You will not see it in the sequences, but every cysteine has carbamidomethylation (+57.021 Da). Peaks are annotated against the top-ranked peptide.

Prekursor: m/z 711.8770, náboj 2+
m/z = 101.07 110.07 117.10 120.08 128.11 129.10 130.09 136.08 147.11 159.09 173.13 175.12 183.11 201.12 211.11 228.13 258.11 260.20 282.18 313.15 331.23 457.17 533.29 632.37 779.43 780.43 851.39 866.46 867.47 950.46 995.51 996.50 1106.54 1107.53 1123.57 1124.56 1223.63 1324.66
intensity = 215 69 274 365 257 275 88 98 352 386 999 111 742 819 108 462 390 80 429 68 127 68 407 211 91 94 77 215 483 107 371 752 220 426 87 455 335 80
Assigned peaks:
147.11,y1
260.20,y2
331.23,y3
533.29,y5
632.37,y6
779.43,y7
866.46,y8
995.51,y9
1123.57,y10
201.12,b2
129.10,y1-H2O
130.09,y1-NH3
1106.54,y10-NH3
183.11,b2-H2O
282.18,b3-H2O
173.13,a2
228.13,int(VQ)
258.11,int(QE)
101.07,Imm-Q
120.08,Imm-F
Call: VTVQESFVSDALK (99%)
Mods: none
Elemental formula: C63H103N15O22
Matched intensity: 62%
Cleavages seen: 10 of 12
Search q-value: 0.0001
Measured neutral mass: 1421.739 Da
Stretches of unproven order: V1-T2, S9-D10

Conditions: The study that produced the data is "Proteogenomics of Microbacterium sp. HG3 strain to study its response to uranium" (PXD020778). The sample comes from Microbacterium sp. Sample details: strain: HG3. Peptides were generated by digestion with trypsin. Source instrument: Q Exactive HF.